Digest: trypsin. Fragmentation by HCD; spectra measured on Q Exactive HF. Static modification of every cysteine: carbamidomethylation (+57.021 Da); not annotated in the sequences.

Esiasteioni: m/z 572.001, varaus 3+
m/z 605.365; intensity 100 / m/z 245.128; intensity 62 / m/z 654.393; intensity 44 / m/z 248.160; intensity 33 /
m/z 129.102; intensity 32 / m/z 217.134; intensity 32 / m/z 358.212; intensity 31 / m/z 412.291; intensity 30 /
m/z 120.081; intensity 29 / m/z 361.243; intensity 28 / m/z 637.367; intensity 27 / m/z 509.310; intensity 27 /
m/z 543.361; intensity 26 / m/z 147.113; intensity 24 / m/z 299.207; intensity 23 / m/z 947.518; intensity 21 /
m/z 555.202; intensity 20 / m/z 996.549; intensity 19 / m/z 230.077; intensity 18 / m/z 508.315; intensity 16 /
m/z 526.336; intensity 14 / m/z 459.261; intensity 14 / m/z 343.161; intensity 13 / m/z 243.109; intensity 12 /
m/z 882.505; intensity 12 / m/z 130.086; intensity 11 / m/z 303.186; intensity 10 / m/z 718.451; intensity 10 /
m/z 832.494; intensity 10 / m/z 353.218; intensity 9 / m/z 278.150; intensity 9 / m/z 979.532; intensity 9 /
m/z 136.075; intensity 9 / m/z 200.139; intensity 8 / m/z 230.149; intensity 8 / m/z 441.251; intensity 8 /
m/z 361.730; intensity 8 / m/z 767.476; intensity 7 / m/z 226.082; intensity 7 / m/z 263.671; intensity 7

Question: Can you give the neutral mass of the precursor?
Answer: 1712.981 Da, from (m/z − 1.00728) × 3.

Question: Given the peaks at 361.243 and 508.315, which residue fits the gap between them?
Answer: It works out to 147.072, which fits phenylalanine (F) (residue mass 147.068).

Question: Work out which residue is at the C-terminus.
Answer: It is lysine (K).

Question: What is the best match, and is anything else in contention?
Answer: KGILNQIDNLPFLTK
Reliability: secure
Competing matches: nothing close

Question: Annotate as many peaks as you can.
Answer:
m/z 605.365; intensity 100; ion y5 / m/z 245.128; intensity 62; ion int PF / m/z 654.393; intensity 44; ion b6 / m/z 248.160; intensity 33; ion y2 /
m/z 129.102; intensity 32; ion y1-H2O / m/z 217.134; intensity 32; ion int PF-CO / m/z 358.212; intensity 31; ion int LPF / m/z 412.291; intensity 30; ion b4 /
m/z 120.081; intensity 29; ion immonium F / m/z 361.243; intensity 28; ion y3 / m/z 637.367; intensity 27; ion b6-NH3 / m/z 509.310; intensity 27; ion b5-NH3 /
m/z 543.361; intensity 26; ion unassigned / m/z 147.113; intensity 24; ion y1 / m/z 299.207; intensity 23; ion b3 / m/z 947.518; intensity 21; ion y8 /
m/z 555.202; intensity 20; ion unassigned / m/z 996.549; intensity 19; ion b9 / m/z 230.077; intensity 18; ion int DN / m/z 508.315; intensity 16; ion y4 /
m/z 526.336; intensity 14; ion b5 / m/z 459.261; intensity 14; ion int PFLT / m/z 343.161; intensity 13; ion int IDN / m/z 243.109; intensity 12; ion int NQ /
m/z 882.505; intensity 12; ion b8 / m/z 130.086; intensity 11; ion y1-NH3 / m/z 303.186; intensity 10; ion y5^2 / m/z 718.451; intensity 10; ion y6 /
m/z 832.494; intensity 10; ion y7 / m/z 353.218; intensity 9; ion unassigned / m/z 278.150; intensity 9; ion unassigned / m/z 979.532; intensity 9; ion unassigned /
m/z 136.075; intensity 9; ion unassigned / m/z 200.139; intensity 8; ion unassigned / m/z 230.149; intensity 8; ion y2-H2O / m/z 441.251; intensity 8; ion unassigned /
m/z 361.730; intensity 8; ion unassigned / m/z 767.476; intensity 7; ion b7 / m/z 226.082; intensity 7; ion unassigned / m/z 263.671; intensity 7; ion b5^2

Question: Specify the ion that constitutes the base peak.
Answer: m/z 605.365 = y5; the last 5 residues (PFLTK), charge 1+.

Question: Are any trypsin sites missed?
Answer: The number of missed sites is 1: after K1.

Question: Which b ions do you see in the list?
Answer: b3, b4, b5, b6, b7, b8 and b9.